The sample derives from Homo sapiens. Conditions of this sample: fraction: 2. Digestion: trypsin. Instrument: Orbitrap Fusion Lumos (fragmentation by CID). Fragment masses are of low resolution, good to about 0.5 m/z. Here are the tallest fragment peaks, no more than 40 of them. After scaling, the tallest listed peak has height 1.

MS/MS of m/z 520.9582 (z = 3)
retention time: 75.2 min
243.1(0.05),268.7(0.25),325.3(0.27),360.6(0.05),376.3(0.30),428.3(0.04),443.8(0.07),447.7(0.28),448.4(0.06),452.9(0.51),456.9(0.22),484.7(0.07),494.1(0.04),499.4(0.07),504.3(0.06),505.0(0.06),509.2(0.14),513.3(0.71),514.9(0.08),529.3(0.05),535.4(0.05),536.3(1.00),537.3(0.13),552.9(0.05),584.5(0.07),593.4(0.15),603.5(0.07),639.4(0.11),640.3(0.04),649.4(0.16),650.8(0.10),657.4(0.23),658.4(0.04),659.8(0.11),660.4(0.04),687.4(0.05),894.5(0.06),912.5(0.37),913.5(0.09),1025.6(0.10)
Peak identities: 376.3 = y1; 536.3 = y2; 268.7 = y2²⁺; 649.4 = y3; 325.3 = y3²⁺; 452.9 = y6²⁺; 509.2 = y7²⁺; 552.9 = y8²⁺; 603.5 = y9²⁺; 659.8 = y10²⁺; 243.1 = b2; 657.4 = b6; 912.5 = b9; 456.9 = b9²⁺; 1025.6 = b10; 513.3 = b10²⁺; 593.4 = b11²⁺; 443.8 = y6-H2O²⁺; 650.8 = y10-H2O²⁺; 639.4 = b6-H2O; 894.5 = b9-H2O; 447.7 = b9-H2O²⁺; 504.3 = b10-H2O²⁺; 584.5 = b11-H2O²⁺; 537.3 = y2 isotope; 658.4 = b6 isotope; 913.5 = b9 isotope
Possible identities:
* NQLTSLPSAIC(cam)K(tmt) | 0.99
Modifications: carbamidomethylation on C11 and a TMT 6/10/11-plex tag on K12
Calculated mass: 1559.8544 Da
Precursor mass error: -1.1 ppm
Bonds covered: 8 of 11
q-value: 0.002
Protein: Protein flightless-1 homolog (FLII, Q13045)
Organism: Homo sapiens
Observed mass: 1559.853 Da
Stretches of unproven order: N1-Q2, P7-A9